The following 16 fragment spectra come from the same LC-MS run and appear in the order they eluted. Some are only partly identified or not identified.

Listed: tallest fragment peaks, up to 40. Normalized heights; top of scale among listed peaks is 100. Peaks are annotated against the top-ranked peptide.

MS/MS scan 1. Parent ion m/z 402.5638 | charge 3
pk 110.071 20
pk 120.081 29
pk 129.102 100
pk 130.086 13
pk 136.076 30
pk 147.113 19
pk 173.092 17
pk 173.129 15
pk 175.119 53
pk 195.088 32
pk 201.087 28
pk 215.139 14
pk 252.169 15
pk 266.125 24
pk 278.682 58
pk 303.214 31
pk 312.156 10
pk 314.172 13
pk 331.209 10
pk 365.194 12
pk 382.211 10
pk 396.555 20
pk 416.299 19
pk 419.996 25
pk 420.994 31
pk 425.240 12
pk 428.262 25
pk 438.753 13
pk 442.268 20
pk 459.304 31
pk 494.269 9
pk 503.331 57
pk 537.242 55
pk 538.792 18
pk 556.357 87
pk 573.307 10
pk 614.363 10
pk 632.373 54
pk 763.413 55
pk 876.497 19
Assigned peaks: nothing assigned
Peptide call: unidentified
Part of the spectrum fits: KAEIMESIKR (3+, m/z 402.23): 175.119 [y1] | 303.214 [y2] | 416.299 [y3] | 442.268 [b4] | 503.331 [y4] | 573.307 [b5] | 632.373 [y5] | 763.413 [y6] | 876.497 [y7]

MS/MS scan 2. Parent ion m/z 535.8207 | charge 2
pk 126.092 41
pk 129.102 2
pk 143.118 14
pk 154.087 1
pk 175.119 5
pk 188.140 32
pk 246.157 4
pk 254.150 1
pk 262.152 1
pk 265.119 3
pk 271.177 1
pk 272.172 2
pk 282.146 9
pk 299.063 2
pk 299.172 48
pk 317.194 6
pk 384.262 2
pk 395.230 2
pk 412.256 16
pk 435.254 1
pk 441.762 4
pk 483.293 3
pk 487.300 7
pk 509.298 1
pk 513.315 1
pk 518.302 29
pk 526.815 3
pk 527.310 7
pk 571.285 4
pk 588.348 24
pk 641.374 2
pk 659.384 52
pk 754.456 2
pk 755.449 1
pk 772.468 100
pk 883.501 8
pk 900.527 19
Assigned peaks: 143.118 [a2] | 175.119 [y1] | 246.157 [y2] | 271.177 [a3] | 282.146 [b3-17] | 299.172 [b3] | 441.762 [y8-18^2+] | 526.815 [p-18^2+] | 527.310 [p-17^2+] | 754.456 [y7-18] | 755.449 [y7-17] | 772.468 [y7] | 883.501 [y8-17] | 900.527 [y8]
Peptide call: AVQTSKLPAR
Certainty: medium, 65%

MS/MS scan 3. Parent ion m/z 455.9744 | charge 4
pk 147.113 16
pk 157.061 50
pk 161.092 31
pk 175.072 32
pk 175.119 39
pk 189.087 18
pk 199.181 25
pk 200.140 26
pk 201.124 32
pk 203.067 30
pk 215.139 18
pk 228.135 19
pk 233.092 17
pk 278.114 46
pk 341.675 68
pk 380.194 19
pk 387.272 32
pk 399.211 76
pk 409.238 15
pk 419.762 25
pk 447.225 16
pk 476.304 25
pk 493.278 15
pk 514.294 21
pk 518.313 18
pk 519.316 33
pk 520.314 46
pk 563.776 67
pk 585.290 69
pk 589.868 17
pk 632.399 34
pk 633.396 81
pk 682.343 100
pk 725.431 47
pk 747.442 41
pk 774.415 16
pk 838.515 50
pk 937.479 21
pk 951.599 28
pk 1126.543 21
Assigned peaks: nothing assigned
Peptide call: no reliable match

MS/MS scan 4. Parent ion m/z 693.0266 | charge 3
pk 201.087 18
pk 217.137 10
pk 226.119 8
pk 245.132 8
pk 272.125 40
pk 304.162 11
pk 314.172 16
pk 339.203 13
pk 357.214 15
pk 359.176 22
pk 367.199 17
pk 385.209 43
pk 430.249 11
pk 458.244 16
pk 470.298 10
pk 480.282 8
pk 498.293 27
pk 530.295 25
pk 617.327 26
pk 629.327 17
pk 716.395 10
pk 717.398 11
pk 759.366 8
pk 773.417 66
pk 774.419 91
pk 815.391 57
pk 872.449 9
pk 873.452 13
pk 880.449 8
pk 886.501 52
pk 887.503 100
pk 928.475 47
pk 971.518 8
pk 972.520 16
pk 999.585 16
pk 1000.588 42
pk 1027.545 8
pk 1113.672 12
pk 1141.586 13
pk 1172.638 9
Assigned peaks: nothing assigned
Peptide call: not identified
Part of the spectrum fits: EAALILGVSPTANK (2+, m/z 692.40): 201.087 [b2] | 272.125 [b3] | 385.209 [b4] | 498.293 [b5] | 530.295 [y5] | 617.327 [y6] | 716.395 [y7] | 773.417 [y8] | 886.501 [y9] | 999.585 [y10]

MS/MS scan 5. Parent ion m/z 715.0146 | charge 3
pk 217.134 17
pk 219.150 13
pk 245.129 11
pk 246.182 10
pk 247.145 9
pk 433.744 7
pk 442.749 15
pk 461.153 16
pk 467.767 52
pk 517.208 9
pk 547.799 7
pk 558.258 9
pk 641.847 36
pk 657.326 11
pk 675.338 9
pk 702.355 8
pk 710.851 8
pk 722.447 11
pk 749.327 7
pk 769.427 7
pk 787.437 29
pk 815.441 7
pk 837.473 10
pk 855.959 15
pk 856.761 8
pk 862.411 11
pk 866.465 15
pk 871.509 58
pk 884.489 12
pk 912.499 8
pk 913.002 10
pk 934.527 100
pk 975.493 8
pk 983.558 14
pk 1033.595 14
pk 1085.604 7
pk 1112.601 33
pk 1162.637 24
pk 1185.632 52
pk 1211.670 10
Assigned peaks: 702.355 [y6] | 815.441 [y7]
Peptide call: SHDDINNYLQQLDQLNGR
Certainty: low, 55%

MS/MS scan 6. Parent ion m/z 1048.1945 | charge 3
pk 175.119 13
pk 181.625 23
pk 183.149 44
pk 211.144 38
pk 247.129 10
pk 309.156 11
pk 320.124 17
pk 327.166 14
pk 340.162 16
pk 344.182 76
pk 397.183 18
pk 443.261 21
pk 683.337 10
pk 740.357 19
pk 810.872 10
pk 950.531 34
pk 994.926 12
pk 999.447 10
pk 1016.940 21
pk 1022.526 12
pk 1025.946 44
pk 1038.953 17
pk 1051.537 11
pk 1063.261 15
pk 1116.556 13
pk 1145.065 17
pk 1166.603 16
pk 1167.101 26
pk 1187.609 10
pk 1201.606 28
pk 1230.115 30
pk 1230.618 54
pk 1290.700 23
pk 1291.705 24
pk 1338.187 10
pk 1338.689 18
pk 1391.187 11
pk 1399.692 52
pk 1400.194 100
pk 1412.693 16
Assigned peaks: nothing assigned
Peptide call: unassigned

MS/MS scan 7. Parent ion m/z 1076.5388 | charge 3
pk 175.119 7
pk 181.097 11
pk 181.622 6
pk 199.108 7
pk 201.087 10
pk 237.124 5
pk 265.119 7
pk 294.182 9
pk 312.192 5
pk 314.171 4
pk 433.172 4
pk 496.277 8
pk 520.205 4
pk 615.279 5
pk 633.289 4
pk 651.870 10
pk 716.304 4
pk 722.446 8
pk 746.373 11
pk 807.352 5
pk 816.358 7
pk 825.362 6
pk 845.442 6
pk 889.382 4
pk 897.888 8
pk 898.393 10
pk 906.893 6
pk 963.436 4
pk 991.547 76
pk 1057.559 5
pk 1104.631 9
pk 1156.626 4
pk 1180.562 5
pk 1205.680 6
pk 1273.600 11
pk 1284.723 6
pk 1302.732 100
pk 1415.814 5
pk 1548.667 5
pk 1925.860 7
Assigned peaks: 175.119 [y1] | 294.182 [internal TLP-18] | 312.192 [internal TLP] | 496.277 [y8^2+] | 991.547 [y8] | 1104.631 [y9] | 1205.680 [y10]
Peptide call: QMYIM[Oxidation]YVRNC[Carbamidomethyl]KFTSPSTLPLISFMQR
Certainty: very low, 35%
Next best: QM[Oxidation]YIMYVRNC[Carbamidomethyl]KFTSPSTLPLISFMQR - very low, 15%; QM[Oxidation]YIMYVRNC[Carbamidomethyl]KFTSSPTLPLISFMQR - very low, 10%

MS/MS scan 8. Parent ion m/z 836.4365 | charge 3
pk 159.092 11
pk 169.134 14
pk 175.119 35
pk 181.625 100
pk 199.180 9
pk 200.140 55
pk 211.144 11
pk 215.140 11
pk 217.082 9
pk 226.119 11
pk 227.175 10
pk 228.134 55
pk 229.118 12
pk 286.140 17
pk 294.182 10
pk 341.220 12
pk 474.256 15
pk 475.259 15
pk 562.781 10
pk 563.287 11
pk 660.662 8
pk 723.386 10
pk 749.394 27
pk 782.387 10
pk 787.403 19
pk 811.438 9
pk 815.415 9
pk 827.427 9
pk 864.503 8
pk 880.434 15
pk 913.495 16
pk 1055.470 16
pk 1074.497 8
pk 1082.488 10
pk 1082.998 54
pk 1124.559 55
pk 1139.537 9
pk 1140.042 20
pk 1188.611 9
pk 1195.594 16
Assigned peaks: nothing assigned
Peptide call: no peptide assigned

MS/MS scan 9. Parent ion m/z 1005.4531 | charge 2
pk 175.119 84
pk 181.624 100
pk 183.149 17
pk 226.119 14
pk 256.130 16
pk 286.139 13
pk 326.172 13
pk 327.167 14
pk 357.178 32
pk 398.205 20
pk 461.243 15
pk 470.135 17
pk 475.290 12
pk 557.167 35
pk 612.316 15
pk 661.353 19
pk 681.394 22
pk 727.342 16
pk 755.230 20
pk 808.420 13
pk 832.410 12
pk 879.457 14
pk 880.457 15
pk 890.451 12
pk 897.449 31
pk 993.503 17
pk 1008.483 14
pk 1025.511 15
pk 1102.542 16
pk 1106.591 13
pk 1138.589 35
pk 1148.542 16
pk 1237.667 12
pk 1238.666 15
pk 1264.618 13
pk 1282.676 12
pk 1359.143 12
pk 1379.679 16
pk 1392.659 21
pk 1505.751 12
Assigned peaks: nothing assigned
Peptide call: no peptide assigned

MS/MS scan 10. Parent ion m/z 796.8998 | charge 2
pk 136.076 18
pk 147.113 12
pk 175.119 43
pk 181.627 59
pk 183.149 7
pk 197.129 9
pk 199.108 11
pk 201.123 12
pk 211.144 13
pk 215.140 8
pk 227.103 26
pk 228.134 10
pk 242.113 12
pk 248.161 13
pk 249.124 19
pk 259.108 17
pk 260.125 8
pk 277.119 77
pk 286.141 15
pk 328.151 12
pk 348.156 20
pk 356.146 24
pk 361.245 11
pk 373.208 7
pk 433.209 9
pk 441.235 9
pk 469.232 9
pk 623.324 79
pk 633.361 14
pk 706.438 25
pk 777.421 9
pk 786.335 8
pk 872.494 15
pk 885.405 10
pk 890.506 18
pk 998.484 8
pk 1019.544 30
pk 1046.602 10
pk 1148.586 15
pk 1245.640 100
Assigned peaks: nothing assigned
Peptide call: no reliable match

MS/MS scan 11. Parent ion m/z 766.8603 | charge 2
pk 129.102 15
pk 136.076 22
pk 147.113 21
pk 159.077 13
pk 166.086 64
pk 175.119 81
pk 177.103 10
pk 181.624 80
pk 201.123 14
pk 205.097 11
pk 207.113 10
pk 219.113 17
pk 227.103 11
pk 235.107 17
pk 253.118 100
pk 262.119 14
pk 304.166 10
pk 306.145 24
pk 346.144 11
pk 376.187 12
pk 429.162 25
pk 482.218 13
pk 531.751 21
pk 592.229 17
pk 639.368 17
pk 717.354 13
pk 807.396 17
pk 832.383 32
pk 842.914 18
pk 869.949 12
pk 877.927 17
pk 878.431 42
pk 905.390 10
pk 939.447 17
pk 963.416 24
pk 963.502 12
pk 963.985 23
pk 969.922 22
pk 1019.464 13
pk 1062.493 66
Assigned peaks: nothing assigned
Peptide call: no reliable match

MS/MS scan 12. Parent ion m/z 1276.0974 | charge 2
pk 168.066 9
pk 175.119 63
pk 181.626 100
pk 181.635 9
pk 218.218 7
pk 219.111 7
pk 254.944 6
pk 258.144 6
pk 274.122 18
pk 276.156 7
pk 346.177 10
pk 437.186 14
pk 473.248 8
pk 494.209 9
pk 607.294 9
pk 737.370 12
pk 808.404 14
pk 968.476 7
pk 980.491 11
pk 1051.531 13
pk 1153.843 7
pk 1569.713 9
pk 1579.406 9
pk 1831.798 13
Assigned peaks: nothing assigned
Peptide call: unknown

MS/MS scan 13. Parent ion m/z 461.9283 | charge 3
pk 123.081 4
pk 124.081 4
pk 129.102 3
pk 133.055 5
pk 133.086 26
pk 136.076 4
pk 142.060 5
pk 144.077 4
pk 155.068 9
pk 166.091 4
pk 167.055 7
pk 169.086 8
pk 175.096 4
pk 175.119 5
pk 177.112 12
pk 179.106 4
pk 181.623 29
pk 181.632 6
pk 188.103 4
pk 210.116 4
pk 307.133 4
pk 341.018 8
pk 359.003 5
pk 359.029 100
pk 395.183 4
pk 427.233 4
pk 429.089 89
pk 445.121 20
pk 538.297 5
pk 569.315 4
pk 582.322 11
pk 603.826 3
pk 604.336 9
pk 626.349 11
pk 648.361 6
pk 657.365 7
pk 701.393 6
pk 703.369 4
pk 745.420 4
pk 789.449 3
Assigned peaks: nothing assigned
Peptide call: none found

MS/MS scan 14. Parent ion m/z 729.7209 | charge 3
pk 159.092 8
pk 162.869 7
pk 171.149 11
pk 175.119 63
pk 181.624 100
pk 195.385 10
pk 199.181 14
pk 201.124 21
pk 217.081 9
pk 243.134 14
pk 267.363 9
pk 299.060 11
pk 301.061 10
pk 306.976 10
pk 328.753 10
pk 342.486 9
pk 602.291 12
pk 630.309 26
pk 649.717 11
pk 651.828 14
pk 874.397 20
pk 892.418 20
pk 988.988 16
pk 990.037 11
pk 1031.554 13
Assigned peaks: nothing assigned
Peptide call: none found

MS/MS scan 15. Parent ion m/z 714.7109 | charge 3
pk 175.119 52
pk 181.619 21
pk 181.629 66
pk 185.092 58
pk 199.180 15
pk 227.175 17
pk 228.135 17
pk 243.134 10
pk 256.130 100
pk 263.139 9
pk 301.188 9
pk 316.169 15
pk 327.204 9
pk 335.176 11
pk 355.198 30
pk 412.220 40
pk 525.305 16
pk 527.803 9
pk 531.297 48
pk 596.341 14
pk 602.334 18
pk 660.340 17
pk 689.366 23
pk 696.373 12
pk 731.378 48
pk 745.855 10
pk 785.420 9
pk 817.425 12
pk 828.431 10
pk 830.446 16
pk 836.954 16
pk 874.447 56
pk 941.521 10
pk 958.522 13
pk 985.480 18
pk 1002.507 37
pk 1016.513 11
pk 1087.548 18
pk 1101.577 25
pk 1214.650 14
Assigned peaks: nothing assigned
Peptide call: unidentified

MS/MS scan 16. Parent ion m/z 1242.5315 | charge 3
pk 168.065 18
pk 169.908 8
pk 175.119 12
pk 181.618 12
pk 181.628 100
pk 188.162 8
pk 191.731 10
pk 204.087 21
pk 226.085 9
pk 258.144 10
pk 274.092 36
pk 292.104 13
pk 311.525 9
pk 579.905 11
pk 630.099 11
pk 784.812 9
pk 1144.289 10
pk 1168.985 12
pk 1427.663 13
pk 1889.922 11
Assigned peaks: nothing assigned
Peptide call: unassigned

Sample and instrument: Source organism: Cricetulus griseus. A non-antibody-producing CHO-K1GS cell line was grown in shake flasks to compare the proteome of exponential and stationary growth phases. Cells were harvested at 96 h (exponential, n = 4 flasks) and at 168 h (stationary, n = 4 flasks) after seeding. The sample: strain: CHO-K1GS (non-antibody producing); material: cell pellet; medium: CD FortiCHO with 4 mM L-glutamine; treatment: cycloheximide before harvest; dose: 100 µg/ml for 5 min; time: 96 h (exponential phase). Digest: trypsin. Which instrument and fragmentation? Orbitrap Eclipse and HCD.